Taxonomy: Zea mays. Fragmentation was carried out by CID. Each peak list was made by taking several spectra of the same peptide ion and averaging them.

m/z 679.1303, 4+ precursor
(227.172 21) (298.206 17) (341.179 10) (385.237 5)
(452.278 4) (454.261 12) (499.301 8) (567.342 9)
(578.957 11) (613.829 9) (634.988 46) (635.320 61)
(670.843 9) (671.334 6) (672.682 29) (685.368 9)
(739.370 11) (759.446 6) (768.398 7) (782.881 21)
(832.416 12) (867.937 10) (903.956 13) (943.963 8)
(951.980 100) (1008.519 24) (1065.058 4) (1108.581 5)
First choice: ILALSSILPAAVSHDVAALADADRPAR [99%]
Calculated mass: 2712.4923 Da
Share of listed intensity explained: 87%
Order not fixed by the main ion series: P9-A10, D15-D21, A22-D23, R24-R27
Peak identities: b2 at 227.172, b3 at 298.206, int. LALS at 385.237, y4 at 499.301, b6-18 at 567.342, y17^3 at 578.957, y19^3 at 634.988, y19^3 M+1 at 635.320, y13^2 at 670.843, y13^2 M+1 at 671.334, y20^3 at 672.682, y6 at 685.368, y14^2 at 739.370, y23^3 at 768.398, y15^2 at 782.881, y16^2 at 832.416, y17^2 at 867.937, y19^2 at 951.980, y20^2 at 1008.519, y21^2 at 1065.058, y22^2 at 1108.581